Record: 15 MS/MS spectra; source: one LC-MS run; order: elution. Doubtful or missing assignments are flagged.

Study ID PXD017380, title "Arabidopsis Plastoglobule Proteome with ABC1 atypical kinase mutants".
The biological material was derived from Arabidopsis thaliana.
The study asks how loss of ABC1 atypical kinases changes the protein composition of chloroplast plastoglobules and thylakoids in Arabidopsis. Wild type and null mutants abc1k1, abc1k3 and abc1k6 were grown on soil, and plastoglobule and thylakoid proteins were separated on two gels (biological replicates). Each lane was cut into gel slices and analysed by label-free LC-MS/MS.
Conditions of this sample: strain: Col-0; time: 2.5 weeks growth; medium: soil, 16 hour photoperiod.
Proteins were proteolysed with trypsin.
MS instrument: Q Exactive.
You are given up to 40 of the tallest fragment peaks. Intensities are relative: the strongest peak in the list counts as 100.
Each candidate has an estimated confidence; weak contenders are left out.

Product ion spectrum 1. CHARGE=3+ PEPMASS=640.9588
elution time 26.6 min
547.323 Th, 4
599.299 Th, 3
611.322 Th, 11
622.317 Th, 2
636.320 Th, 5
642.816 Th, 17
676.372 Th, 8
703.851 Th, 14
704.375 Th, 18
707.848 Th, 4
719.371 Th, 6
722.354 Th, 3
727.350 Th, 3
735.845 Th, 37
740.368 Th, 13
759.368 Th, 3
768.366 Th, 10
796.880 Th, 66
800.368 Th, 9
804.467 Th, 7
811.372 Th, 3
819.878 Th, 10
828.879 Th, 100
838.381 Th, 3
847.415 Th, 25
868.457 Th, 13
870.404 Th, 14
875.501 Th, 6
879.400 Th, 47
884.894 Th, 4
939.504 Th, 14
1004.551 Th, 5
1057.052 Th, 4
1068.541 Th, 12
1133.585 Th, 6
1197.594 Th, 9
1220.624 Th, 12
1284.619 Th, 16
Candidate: YTGEGESEEAKE[Methyl]GM[Oxidation]FVK
How sure: 40%
Runners-up: YTGEGESEEAKEGM[Oxidation]FVK[Methyl] - 25%; another sequence or form - 35%
Matched peaks (first sequence): 599.299: y10(2+) | 642.816: y11(2+) | 676.372: y6-CH4SO | 703.851: y13-CH4SO(2+) | 722.354: y6-H2O | 735.845: y13(2+) | 740.368: y6 | 768.366: y14-CH4SO(2+) | 796.880: y15-CH4SO(2+) | 800.368: y14(2+) | 804.467: y7-CH4SO | 819.878: y15-H2O(2+) | 828.879: y15(2+) | 868.457: y7 | 870.404: y16-H2O(2+) | 875.501: y8-CH4SO | 879.400: y16(2+) | 939.504: y8 | 1004.551: y9-CH4SO | 1068.541: y9 | 1133.585: y10-CH4SO | 1197.594: y10 | 1220.624: y11-CH4SO | 1284.619: y11

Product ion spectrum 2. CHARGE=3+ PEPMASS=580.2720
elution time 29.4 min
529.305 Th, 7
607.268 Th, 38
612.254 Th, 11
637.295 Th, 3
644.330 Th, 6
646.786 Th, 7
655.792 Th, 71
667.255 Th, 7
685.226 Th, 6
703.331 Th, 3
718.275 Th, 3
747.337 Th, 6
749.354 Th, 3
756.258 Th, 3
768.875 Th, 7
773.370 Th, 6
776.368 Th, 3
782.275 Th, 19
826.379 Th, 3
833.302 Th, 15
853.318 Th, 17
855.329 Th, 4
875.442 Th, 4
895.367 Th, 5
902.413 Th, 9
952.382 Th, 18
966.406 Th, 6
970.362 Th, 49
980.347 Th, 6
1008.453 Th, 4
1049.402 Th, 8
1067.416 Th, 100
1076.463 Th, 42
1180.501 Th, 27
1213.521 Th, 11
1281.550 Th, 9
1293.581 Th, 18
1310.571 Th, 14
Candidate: SDILPHC[Propionamide]EEDAVDPK
How sure: 90%
Runners-up: none found
Matched peaks: 529.305: y5 | 607.268: y10(2+) | 644.330: y6 | 646.786: y11-H2O(2+) | 655.792: y11(2+) | 667.255: int(PHC[Propionamide]EE) | 703.331: y12-H2O(2+) | 768.875: y13(2+) | 773.370: y7 | 826.379: y14(2+) | 902.413: y8 | 1076.463: y9 | 1213.521: y10 | 1281.550: b11 | 1310.571: y11

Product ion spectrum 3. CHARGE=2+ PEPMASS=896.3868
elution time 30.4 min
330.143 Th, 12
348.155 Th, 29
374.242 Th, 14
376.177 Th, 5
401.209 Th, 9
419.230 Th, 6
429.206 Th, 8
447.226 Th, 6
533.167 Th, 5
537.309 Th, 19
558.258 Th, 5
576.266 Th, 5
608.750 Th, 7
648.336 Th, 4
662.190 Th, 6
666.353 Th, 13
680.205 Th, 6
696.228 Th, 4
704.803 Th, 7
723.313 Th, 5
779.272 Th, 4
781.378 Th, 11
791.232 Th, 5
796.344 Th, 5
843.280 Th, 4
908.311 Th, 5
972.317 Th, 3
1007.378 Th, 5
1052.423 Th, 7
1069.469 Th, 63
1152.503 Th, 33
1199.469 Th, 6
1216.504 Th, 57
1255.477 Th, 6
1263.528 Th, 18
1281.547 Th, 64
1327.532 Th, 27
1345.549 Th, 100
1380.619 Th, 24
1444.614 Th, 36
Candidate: EAFVEM[Oxidation]C[Propionamide]NDEYVQK
How sure: 75%
Runners-up: another sequence or form - 25%
Matched peaks: 330.143: b3-H2O | 348.155: b3 | 374.242: y3 | 419.230: a4 | 429.206: b4-H2O | 447.226: b4 | 533.167: int(C[Propionamide]NDE) | 537.309: y4 | 558.258: b5-H2O | 576.266: b5 | 608.750: y9(2+) | 648.336: y5-H2O | 666.353: y5 | 723.313: b6 | 781.378: y6 | 796.344: y12(2+) | 1052.423: y8-NH3 | 1069.469: y8 | 1152.503: y9-CH4SO | 1199.469: y9-NH3 | 1216.504: y9 | 1255.477: b10 | 1281.547: y10-CH4SO | 1327.532: y10-H2O | 1345.549: y10 | 1380.619: y11-CH4SO | 1444.614: y11

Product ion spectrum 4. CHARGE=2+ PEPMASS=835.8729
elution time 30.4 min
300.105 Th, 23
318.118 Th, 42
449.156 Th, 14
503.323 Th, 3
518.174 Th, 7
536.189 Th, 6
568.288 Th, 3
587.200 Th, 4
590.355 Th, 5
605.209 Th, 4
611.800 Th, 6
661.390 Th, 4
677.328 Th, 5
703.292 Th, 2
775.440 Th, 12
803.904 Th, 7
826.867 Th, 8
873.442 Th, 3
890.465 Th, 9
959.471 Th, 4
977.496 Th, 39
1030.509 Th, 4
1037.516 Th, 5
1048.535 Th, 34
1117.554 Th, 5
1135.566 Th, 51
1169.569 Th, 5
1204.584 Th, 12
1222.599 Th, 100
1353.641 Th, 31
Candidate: [Formyl]-MSAMSSASDNASDLKK
How sure: 85%
Runners-up: another sequence or form - 15%
Matched peaks: 300.105: b3-H2O | 318.118: b3 | 449.156: b4 | 503.323: y4 | 518.174: b5-H2O | 536.189: b5 | 568.288: y11(2+) | 590.355: y5 | 605.209: b6-H2O | 611.800: y12(2+) | 661.390: y6 | 677.328: y13(2+) | 775.440: y7 | 826.867: precursor-H2O(2+) | 873.442: y8-NH3 | 890.465: y8 | 977.496: y9 | 1048.535: y10 | 1117.554: y11-H2O | 1135.566: y11 | 1204.584: y12-H2O | 1222.599: y12 | 1353.641: y13

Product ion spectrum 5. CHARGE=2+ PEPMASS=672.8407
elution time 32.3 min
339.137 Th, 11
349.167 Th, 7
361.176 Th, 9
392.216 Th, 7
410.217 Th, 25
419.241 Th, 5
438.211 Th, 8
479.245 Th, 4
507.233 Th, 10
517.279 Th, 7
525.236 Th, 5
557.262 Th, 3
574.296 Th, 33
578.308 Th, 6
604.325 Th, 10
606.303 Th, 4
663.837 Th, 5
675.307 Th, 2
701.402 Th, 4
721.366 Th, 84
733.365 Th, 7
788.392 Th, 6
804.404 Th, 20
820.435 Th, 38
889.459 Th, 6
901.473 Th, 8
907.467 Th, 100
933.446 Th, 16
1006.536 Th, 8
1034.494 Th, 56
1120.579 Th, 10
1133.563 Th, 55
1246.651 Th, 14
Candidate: AH[Oxidation]GGVSVFGGVGER
How sure: 75%
Runners-up: another sequence or form - 25%
Matched peaks: 410.217: a5 | 438.211: b5 | 507.233: b6-H2O | 517.279: y5 | 574.296: y6 | 606.303: b7-H2O | 663.837: precursor-H2O(2+) | 721.366: y7 | 820.435: y8 | 889.459: y9-H2O | 907.467: y9 | 1006.536: y10 | 1120.579: y12

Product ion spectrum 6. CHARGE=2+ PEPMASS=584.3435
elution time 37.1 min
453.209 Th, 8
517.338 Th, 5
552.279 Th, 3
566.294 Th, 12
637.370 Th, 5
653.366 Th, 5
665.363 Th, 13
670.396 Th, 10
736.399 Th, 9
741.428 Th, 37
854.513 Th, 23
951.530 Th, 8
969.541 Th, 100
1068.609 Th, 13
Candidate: VVDLAH[Oxidation]LVASK
How sure: 90%
Runners-up: none found
Matched peaks: 453.209: int(DLAH[Oxidation]) | 517.338: y5 | 653.366: y6-NH3 | 670.396: y6 | 741.428: y7 | 854.513: y8 | 951.530: y9-H2O | 969.541: y9 | 1068.609: y10

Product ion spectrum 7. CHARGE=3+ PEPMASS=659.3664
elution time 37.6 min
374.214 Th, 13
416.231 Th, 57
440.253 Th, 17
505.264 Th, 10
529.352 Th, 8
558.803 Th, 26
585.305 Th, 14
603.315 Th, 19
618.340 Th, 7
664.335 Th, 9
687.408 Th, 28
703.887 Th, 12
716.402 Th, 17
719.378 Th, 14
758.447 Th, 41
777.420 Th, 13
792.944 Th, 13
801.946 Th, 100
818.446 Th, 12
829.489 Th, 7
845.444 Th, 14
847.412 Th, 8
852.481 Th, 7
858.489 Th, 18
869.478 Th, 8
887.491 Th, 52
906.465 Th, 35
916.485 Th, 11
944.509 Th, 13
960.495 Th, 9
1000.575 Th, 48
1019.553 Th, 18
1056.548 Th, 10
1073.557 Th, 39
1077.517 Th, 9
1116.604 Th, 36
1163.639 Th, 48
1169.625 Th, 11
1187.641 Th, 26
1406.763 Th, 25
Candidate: PYIPVDKYLEAGTLPTAK
How sure: 90%
Runners-up: none found
Matched peaks: 374.214: b3 | 440.253: int(PVDK) | 603.315: int(PVDKY) | 687.408: y7 | 703.887: y13(2+) | 716.402: int(PVDKYL) | 758.447: y8 | 792.944: y15-H2O(2+) | 801.946: y15(2+) | 858.489: y16(2+) | 869.478: y9-H2O | 887.491: y9 | 1000.575: y10 | 1163.639: y11 | 1406.763: y13

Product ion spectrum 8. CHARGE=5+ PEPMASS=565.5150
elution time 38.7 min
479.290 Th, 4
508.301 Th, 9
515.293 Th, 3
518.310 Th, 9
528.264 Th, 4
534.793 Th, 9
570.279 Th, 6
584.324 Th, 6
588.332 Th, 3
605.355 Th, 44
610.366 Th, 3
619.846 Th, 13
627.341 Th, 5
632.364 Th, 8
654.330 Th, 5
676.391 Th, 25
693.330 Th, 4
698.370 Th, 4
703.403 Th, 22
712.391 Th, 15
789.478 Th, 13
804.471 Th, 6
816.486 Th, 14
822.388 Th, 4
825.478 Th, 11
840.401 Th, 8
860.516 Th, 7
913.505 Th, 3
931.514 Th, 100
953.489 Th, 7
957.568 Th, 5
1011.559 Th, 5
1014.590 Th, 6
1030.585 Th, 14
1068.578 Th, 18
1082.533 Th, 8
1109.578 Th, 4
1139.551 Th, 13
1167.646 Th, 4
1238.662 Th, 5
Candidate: ATTALLGVPLGHNSSFLEGPALAPPHVR as its M+1 isotope
How sure: 90%
Runners-up: none found
Matched peaks: 479.290: y9(2+) | 508.301: y4 | 588.332: y5-NH3 | 605.355: y5 | 676.391: y6 | 789.478: y7 | 860.516: y8 | 957.568: y9 | 1014.590: y10

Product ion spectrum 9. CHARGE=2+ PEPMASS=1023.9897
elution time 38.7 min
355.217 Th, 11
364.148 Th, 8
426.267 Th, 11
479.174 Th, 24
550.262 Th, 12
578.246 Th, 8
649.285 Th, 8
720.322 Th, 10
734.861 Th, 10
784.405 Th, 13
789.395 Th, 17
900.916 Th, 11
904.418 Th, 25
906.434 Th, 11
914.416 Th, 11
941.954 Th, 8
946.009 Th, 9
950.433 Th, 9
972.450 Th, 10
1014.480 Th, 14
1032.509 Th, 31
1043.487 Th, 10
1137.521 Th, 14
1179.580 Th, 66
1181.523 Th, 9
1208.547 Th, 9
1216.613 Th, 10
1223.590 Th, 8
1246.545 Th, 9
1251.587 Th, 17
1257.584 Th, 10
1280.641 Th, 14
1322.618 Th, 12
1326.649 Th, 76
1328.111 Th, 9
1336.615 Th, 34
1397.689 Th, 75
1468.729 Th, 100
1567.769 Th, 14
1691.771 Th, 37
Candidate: YAEDVAAFFKDYAEAHAK as its M+1 isotope
How sure: 99%
Runners-up: none found
Matched peaks: 364.148: b3 | 479.174: b4 | 578.246: b5 | 649.285: b6 | 720.322: b7 | 734.861: y13(2+) | 784.405: y14(2+) | 789.395: y7 | 904.418: y8 | 906.434: y16(2+) | 941.954: y17(2+) | 950.433: b17(2+) | 1014.480: precursor-H2O(2+) | 1032.509: y9 | 1179.580: y10 | 1257.584: b11 | 1326.649: y11 | 1397.689: y12 | 1468.729: y13 | 1691.771: b15

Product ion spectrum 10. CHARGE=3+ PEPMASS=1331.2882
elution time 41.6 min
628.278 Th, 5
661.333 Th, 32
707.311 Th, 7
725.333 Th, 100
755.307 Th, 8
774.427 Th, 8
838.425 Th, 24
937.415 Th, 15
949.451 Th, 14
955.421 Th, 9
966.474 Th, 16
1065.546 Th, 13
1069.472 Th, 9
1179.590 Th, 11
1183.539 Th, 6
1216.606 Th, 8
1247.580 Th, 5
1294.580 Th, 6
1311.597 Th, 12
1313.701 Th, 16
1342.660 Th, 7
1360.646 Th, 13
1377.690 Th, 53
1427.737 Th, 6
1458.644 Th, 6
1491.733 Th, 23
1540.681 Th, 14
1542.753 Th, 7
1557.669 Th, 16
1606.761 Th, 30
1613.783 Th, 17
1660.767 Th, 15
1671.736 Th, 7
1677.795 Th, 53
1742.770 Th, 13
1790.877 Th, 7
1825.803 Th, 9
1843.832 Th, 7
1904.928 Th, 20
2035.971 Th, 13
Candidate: MGGTTQYTVNNQM[Dioxidation]VNATLMNIADNPTNVQLPGM[Oxidation]YNK
How sure: 25%
Runners-up: M[Dioxidation]GGTTQYTVNNQMVNATLMNIADNPTNVQLPGM[Oxidation]YNK - 5%; another sequence or form - 70%
Matched peaks (first sequence): 628.278: y5 | 661.333: y6-CH4SO | 725.333: y6 | 838.425: y7 | 949.451: y8-NH3 | 966.474: y8 | 1065.546: y9 | 1179.590: y10 | 1377.690: y12 | 1427.737: y13-CH4SO | 1491.733: y13 | 1542.753: y14-CH4SO | 1557.669: b14 | 1606.761: y14 | 1660.767: y15-NH3 | 1671.736: b15 | 1677.795: y15 | 1742.770: b16 | 1790.877: y16 | 1825.803: b17-H2O | 1904.928: y17 | 2035.971: y18

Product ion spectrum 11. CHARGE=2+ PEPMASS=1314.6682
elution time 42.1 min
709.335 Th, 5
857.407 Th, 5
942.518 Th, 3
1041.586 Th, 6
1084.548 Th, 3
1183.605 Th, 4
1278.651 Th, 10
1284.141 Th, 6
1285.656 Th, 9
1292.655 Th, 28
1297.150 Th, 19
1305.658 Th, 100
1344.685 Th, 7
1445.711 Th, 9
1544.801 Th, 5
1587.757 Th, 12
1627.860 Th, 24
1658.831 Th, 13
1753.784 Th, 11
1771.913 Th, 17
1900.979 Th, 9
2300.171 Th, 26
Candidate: GRDTLGQEINVTC[Carbamidomethyl]E[Methyl]VQQLLGNNR
How sure: 40%
Runners-up: another sequence or form - 60%
Matched peaks: 857.407: b8 | 942.518: y8 | 1041.586: y9 | 1084.548: b10 | 1183.605: b11 | 1305.658: precursor-H2O(2+) | 1344.685: y11 | 1445.711: y12 | 1544.801: y13 | 1587.757: b14 | 1658.831: y14 | 1771.913: y15 | 1900.979: y16 | 2300.171: y20

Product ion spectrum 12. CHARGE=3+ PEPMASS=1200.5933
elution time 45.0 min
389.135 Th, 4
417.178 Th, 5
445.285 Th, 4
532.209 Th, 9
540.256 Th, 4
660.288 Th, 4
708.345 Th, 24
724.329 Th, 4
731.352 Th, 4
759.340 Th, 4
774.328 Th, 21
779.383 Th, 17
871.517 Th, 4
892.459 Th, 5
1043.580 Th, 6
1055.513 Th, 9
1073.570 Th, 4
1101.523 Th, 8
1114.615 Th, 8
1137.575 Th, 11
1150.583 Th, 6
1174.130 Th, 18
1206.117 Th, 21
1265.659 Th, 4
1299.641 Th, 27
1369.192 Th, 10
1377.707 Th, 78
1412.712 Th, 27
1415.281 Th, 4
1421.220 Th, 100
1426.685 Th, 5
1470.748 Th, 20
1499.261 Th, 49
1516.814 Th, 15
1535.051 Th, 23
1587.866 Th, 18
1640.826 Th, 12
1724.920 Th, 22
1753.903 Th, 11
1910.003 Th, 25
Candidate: C[Carbamidomethyl]LE[Methyl]DAGVSPEEVNYINAHATSTLAGDLAEINAIK
How sure: 35%
Runners-up: another sequence or form - 65%
Matched peaks: 417.178: b3 | 445.285: y4 | 532.209: b4 | 759.340: b7 | 871.517: y8 | 1043.580: y10 | 1114.615: y11 | 1150.583: y22(2+) | 1369.192: y26-NH3(2+) | 1377.707: y26(2+) | 1412.712: y27-NH3(2+) | 1421.220: y27(2+) | 1470.748: y28(2+) | 1499.261: y29(2+) | 1516.814: y15 | 1587.866: y16 | 1724.920: y17 | 1910.003: y19

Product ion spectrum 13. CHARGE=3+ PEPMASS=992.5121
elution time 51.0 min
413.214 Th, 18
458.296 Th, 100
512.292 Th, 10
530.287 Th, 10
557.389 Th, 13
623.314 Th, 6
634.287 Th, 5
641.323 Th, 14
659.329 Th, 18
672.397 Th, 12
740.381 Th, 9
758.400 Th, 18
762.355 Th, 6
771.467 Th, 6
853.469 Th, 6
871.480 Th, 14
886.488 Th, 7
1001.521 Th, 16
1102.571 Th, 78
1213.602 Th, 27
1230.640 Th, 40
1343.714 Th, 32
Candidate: SETLVEVLYNINEQLQTDDVDVPLTK
How sure: 90%
Runners-up: none found
Matched peaks: 458.296: y4 | 530.287: b5 | 641.323: b6-H2O | 659.329: b6 | 672.397: y6 | 740.381: b7-H2O | 758.400: b7 | 771.467: y7 | 853.469: b8-H2O | 871.480: b8 | 886.488: y8 | 1001.521: y9 | 1102.571: y10 | 1213.602: y11-NH3 | 1230.640: y11 | 1343.714: y12

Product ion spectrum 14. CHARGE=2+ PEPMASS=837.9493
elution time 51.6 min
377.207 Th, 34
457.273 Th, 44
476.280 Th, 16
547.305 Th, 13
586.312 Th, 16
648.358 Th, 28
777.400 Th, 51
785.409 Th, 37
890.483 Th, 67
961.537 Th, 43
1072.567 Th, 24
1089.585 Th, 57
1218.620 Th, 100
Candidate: [Formyl]-TTLLEQALETAVTEK
How sure: 60%
Runners-up: T[Formyl]TLLEQALETAVTEK - 15%; TT[Formyl]LLEQALETAVTEK - 15%
Matched peaks (first sequence): 377.207: y3 | 457.273: b4 | 476.280: y4 | 547.305: y5 | 586.312: b5 | 648.358: y6 | 777.400: y7 | 785.409: b7 | 890.483: y8 | 961.537: y9 | 1072.567: y10-NH3 | 1089.585: y10 | 1218.620: y11

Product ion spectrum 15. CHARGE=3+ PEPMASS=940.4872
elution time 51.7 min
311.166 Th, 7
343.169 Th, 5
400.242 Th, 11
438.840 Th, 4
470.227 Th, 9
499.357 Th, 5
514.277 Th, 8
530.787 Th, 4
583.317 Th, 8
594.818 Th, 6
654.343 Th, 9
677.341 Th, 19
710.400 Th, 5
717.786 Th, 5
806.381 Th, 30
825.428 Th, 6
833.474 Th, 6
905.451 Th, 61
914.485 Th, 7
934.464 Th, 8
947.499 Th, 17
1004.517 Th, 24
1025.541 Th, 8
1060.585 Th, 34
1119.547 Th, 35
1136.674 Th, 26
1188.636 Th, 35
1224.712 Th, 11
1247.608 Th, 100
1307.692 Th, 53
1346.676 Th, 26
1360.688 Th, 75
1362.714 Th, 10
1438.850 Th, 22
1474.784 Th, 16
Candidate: [Formyl]-DVLNILHNLQGDLVGADVVEYNPQR
How sure: 40%
Runners-up: another sequence or form - 60%
Matched peaks: 470.227: b4 | 514.277: y4 | 530.787: b9(2+) | 583.317: b5 | 594.818: b10(2+) | 677.341: y5 | 806.381: y6 | 905.451: y7 | 947.499: b8 | 1004.517: y8 | 1060.585: b9 | 1119.547: y9 | 1188.636: b10 | 1247.608: y11 | 1346.676: y12 | 1360.688: b12